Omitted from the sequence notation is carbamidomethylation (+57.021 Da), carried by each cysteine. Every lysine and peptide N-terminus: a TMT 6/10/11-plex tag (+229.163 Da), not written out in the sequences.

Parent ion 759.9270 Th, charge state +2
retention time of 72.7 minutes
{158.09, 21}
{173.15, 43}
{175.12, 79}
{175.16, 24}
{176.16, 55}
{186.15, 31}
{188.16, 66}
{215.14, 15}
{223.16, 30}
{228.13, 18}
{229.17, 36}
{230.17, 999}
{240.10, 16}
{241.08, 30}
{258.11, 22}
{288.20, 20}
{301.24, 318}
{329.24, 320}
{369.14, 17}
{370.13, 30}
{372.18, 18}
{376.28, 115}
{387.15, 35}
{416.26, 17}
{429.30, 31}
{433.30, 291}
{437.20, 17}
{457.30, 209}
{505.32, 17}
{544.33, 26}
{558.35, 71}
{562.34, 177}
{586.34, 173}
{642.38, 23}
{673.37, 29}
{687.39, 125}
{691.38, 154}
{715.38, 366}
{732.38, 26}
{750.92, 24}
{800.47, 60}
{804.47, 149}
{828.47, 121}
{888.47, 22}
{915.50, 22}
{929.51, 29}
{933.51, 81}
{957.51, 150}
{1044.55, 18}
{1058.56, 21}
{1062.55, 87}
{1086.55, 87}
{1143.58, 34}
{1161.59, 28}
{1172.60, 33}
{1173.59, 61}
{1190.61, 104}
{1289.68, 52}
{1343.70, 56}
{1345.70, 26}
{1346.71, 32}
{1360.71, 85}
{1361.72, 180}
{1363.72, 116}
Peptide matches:
1) VQEEIEEGK, probability 0.99
Calculated monoisotopic mass: 1517.8343 Da
Mass error: +3.4 ppm
Matched intensity: 79%
Bond coverage: 8 of 8
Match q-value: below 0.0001
Source protein: LHFPL tetraspan subfamily member 2 protein (Lhfpl2, Q8BGA2)
Location: 208-216
Organism: Mus musculus
Labelled peaks: 230.17 is tag ion, 240.10 is internal QE-H2O, 258.11 is internal QE, 301.24 is a1+, 329.24 is b1+, 369.14 is internal QEE-H2O, 372.18 is internal EEI, 376.28 is y1+, 387.15 is internal QEE, 429.30 is a2+, 433.30 is y2+, 457.30 is b2+, 544.33 is y3-H2O+, 558.35 is a3+, 562.34 is y3+, 586.34 is b3+, 673.37 is y4-H2O+, 687.39 is a4+, 691.38 is y4+, 715.38 is b4+, 750.92 is precursor-H2O++, 800.47 is a5+, 804.47 is y5+, 828.47 is b5+, 915.50 is y6-H2O+, 929.51 is a6+, 933.51 is y6+, 957.51 is b6+, 1044.55 is y7-H2O+, 1058.56 is a7+, 1062.55 is y7+, 1086.55 is b7+, 1143.58 is b8+, 1172.60 is y8-H2O+, 1173.59 is y8-NH3+, 1190.61 is y8+

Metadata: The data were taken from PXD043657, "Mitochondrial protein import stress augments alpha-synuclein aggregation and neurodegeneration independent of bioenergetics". Sample source (organism): Mus musculus. The enzyme used for digestion was trypsin. The instrument was Orbitrap Fusion Lumos.